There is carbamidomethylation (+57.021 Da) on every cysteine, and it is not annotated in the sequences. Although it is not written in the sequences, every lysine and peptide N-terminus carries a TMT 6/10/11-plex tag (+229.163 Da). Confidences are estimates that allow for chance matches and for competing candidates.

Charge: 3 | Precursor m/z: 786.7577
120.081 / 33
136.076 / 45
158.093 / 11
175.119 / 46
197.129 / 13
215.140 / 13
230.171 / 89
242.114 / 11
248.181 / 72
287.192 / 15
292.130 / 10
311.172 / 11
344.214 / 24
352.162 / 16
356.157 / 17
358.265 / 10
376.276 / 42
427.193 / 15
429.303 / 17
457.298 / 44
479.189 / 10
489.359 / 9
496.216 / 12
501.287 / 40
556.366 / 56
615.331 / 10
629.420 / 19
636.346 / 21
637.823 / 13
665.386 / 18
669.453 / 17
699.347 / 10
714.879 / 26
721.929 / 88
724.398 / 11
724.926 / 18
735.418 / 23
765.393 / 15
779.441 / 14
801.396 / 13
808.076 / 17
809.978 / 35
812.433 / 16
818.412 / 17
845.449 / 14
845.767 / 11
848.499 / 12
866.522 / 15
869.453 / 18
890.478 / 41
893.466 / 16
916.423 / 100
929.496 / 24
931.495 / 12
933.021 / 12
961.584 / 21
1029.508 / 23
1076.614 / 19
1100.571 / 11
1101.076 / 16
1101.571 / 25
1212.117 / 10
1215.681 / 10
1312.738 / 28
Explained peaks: [(136.076, "imm. Y"), (158.093, "y1-17"), (175.119, "y1"), (230.171, "tag ion"), (287.192, "b1"), (292.130, "internal-YQ"), (358.265, "a2"), (501.287, "b3"), (615.331, "b4"), (636.346, "y5"), (665.386, "y11^2"), (699.347, "b11^2"), (721.929, "y12^2"), (735.418, "y6"), (779.441, "y13^2"), (801.396, "b6"), (812.433, "b13^2"), (848.499, "y7"), (890.478, "b15^2"), (916.423, "b7"), (929.496, "y16^2"), (961.584, "y8"), (1029.508, "b8"), (1076.614, "y9"), (1215.681, "y10-17"), (1312.738, "y11-17")]
First choice: GVDNGEDIPRDLLVGIYQR
How sure: near certain
Elemental formula: C100[13C]4H169N28[15N]O33 | Monoisotopic mass: 2357.2542 Da | Error: -1.2 ppm | Matched intensity: 50% | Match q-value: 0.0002

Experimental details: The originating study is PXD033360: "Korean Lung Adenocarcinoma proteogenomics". The sample under study is from Homo sapiens. Experimental condition: material: lung tissue; clinical group: never-smoker lung adenocarcinoma without EGFR or ALK alteration; extract: tryptic peptides, high-pH reversed-phase fraction, global proteome; fraction: 9. Protease for the digest: trypsin. Peptides were fragmented with HCD and the spectra were recorded on Q Exactive.